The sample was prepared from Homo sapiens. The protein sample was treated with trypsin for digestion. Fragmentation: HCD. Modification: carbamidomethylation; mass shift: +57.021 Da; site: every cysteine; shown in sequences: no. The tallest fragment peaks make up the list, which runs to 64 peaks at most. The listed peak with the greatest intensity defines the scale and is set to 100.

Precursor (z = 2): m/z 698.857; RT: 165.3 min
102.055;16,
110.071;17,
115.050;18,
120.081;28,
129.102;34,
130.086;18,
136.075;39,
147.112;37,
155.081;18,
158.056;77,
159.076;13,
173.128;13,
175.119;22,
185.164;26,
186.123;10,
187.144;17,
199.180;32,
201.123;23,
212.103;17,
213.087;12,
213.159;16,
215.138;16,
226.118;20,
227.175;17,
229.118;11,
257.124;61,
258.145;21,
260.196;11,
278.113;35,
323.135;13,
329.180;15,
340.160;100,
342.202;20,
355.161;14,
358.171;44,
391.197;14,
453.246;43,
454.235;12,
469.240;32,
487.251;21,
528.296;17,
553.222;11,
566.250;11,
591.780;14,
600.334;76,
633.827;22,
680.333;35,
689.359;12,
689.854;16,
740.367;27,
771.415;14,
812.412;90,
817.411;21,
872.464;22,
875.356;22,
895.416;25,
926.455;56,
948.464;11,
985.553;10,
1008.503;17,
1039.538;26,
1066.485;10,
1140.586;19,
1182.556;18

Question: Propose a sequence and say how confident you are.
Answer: {"(+43.01)-NVTLNPDPNEIK": "secure"}

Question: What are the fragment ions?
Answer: 340.160 b3-H2O, 812.412 y7, 158.056 b1, 600.334 y5, 257.124 b2, 926.455 y8, 358.171 b3, 453.246 b4-H2O, 147.112 y1, 129.102 y1-H2O, 1039.538 y9, 201.123 VT internal, 1140.586 y10, 130.086 y1-NH3, 187.144 TL-CO internal, 212.103 NP internal, 215.138 TL internal, 102.055 imm E, 689.854 parent-H2O^2, 329.180 TLN internal, 173.128 VT-CO internal, 213.087 PD internal, 260.196 y2, 553.222 PDPNE internal